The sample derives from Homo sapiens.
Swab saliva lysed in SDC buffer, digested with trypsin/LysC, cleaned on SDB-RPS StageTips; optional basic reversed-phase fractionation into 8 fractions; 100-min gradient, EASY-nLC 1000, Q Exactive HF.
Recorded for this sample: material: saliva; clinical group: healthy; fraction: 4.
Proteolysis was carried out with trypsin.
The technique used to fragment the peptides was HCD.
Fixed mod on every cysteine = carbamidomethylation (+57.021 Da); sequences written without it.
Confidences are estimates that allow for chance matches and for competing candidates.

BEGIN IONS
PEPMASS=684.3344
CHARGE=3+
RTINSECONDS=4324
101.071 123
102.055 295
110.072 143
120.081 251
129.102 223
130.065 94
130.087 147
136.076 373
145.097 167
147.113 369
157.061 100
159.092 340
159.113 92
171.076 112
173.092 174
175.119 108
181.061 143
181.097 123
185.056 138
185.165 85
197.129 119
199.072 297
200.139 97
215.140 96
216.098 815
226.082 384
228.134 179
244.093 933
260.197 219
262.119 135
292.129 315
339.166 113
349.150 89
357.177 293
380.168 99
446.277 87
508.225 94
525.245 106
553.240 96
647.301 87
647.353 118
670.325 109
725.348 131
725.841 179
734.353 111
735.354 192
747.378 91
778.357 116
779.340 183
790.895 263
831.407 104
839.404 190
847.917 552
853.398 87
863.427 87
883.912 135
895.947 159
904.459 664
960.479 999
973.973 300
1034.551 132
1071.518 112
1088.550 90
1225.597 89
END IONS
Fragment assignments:
101.07	Q immonium
102.06	E immonium
110.07	H immonium
129.10	y1-H2O
130.09	y1-NH3
147.11	y1
159.09	W immonium
200.14	int(LN-CO)
216.10	a2
226.08	b2-H2O
228.13	int(LN)
244.09	b2
260.20	y2
339.17	b3-H2O
357.18	b3
380.17	int(QNH)
446.28	y3
508.23	int(QNHQ)
647.35	y5
670.33	y11^2+
725.35	y12-H2O^2+
725.84	y12-NH3^2+
734.35	y12^2+
790.90	y13^2+
839.40	y14-NH3^2+
847.92	y14^2+
863.43	y7
895.95	y15-NH3^2+
904.46	y15^2+
960.48	y8
1071.52	y9-NH3
1225.60	y10
Candidate sequences:
#1 NELNLQNHQPSESNWLK	99%
Intensity explained: 65%
Bonds covered: 12 of 16
Neutral mass: 2049.981 Da
Residues whose order the peaks leave open: N1-E2, H8-Q9, S11-E12, S13-N14